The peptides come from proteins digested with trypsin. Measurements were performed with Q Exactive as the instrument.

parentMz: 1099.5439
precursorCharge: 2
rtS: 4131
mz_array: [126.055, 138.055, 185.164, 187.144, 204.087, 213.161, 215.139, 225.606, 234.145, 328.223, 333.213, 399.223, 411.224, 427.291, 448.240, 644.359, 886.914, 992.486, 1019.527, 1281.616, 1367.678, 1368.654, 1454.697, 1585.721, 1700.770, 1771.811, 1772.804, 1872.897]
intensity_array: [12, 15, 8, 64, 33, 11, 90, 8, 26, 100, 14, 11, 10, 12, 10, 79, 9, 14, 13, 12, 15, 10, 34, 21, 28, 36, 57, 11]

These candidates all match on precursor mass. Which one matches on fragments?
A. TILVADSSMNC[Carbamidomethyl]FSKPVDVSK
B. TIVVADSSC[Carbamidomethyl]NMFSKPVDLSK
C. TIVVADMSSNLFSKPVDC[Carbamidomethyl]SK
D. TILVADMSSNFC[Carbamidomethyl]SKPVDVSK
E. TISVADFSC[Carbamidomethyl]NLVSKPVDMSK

TILVADMSSNFC[Carbamidomethyl]SKPVDVSK, option D.

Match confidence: almost certain
Peak assignments:
y2: 234.145
y3: 333.213
y4: 448.240
y6: 644.359
y9: 1019.527
y12: 1367.678
y13: 1454.697
y14: 1585.721
y15: 1700.770
y16: 1771.811
y18²⁺: 992.486
b2: 215.139
b3: 328.223
b4: 427.291
a2: 187.144
int(LV-CO): 185.164
int(LV): 213.161
int(LVAD): 399.223
int(PVDV): 411.224
y16 isotope: 1772.804